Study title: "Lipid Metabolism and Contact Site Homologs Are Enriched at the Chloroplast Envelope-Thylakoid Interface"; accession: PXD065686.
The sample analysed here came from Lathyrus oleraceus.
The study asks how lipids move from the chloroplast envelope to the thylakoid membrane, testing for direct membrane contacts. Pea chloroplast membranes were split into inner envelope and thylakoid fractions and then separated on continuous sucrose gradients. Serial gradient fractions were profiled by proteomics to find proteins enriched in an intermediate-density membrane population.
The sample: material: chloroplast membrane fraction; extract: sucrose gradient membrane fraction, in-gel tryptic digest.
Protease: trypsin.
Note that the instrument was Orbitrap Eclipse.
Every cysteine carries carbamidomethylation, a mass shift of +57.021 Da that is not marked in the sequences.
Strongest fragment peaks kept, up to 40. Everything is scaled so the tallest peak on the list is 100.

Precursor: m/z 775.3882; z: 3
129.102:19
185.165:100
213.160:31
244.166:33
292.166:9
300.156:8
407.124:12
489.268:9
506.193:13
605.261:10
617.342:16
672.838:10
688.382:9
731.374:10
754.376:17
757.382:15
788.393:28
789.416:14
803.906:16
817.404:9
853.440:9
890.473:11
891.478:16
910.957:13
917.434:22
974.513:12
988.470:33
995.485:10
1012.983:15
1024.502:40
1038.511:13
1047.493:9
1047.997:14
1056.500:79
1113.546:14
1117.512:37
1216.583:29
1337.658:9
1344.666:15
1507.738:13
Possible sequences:
1. VLSGM[Oxidation]DVVYKVEAEGNQSGTPK, 99%
Modifications: oxidation on M5 | Monoisotopic mass: 2323.1366 Da | Explained intensity: 79% | Backbone bonds with an ion: 15 of 21 | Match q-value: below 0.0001 | Protein's organism: Pisum sativum | Residues the ladder does not order: V1-L2, G4-M5, N16-Q17, S18-T20, P21-K22
Matched peaks: y1-H2O 129.10; a2 185.17; b2 213.16; y2 244.17; int. YK 292.17; int. VEA 300.16; int. SGM[Oxidation]D 407.12; y5 489.27; y13++ 672.84; y7 731.37; y14++ 754.38; y8 788.39; y15++ 803.91; y16++ 853.44; y17++ 910.96; y9 917.43; y10 988.47; y19++ 1012.98; y20-CH4SO++ 1024.50; y20-H2O++ 1047.49; y20-NH3++ 1048.00; y20++ 1056.50; y11 1117.51; y12 1216.58; y13 1344.67; y14 1507.74